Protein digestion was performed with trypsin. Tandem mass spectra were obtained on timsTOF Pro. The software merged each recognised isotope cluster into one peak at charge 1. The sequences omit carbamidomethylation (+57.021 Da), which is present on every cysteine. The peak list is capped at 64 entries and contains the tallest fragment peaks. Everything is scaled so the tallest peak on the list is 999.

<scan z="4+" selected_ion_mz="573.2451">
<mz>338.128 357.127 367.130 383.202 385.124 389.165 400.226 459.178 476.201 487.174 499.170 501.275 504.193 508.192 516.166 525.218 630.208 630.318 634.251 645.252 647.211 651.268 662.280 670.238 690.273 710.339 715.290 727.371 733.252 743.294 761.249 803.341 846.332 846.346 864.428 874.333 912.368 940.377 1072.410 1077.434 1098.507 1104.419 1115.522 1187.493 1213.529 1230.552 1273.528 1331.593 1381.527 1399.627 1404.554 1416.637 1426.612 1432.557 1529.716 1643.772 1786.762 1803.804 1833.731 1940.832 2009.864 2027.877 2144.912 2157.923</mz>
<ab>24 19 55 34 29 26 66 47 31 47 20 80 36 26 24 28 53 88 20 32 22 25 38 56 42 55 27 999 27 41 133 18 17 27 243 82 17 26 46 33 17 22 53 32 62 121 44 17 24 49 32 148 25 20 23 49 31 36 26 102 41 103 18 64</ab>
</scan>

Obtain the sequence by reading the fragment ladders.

The neutral mass of the precursor (m/z 573.2451, 4+) is 2288.951 Da.

Series: y; read from: C-terminus; start: water plus a proton (19.018):
y(n) 400.226: +381.208 = a gap, left open
y(n) 501.275: +101.049 = T
y(n) 630.318: +129.043 = E
y(n) 727.371: +97.053 = P
y(n) 864.428: +137.057 = H
y(n) 1115.522: +251.094 = a gap that may be H + N (this step gives no order)
y(n) 1230.552: +115.030 = D
y(n) 1416.637: +186.085 = W
y(n) 1529.716: +113.079 = L/I
y(n) 1643.772: +114.056 = N
y(n) 1803.804: +160.032 = C(+57.02)
y(n) 2027.877: +224.073 = a gap that may be H + S (this step gives no order)
The whole peptide (MH+) lies 262.08 above the last y ion, matching a gap that may be D + F, or D + M(+15.99), or M + M (this step gives no order)

The b ladder begins at 1.007 (a proton) and is read from the N-terminus:
b(n) 487.174: +486.167 = a gap, left open
b(n) 647.211: +160.037 = C(+57.02)
b(n) 761.249: +114.038 = N
b(n) 874.333: +113.084 = L/I

Sequence with mass gaps: <262.08><224.073>CNLWD<251.094>HPET<381.208>. Each L may be isoleucine.

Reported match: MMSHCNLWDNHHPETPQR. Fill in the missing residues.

- MM: calculated 262.081, observed 262.08
- SH: calculated 224.091, observed 224.073
- NH: calculated 251.102, observed 251.094
- PQR: calculated 381.212, observed 381.208
Its calculated mass is 2288.963 Da, and the precursor gives 2288.951.

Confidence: 0.99
Marked peaks: {"383.202": "y3-NH3", "389.165": "int. NHH", "400.226": "y3", "487.174": "b4", "499.170": "int. SHCN", "501.275": "y4", "504.193": "int. DNHH", "516.166": "int. MSHC", "525.218": "int. HCNL", "630.318": "y5", "645.252": "b10(2+)", "647.211": "b5", "710.339": "y6-NH3", "727.371": "y6", "733.252": "a6", "761.249": "b6", "864.428": "y7", "874.333": "b7", "1098.507": "y9-NH3", "1115.522": "y9", "1213.529": "y10-NH3", "1230.552": "y10", "1399.627": "y11-NH3", "1416.637": "y11", "1529.716": "y12", "1643.772": "y13", "1786.762": "y14-NH3", "1803.804": "y14", "1940.832": "y15", "2009.864": "y16-H2O", "2027.877": "y16"}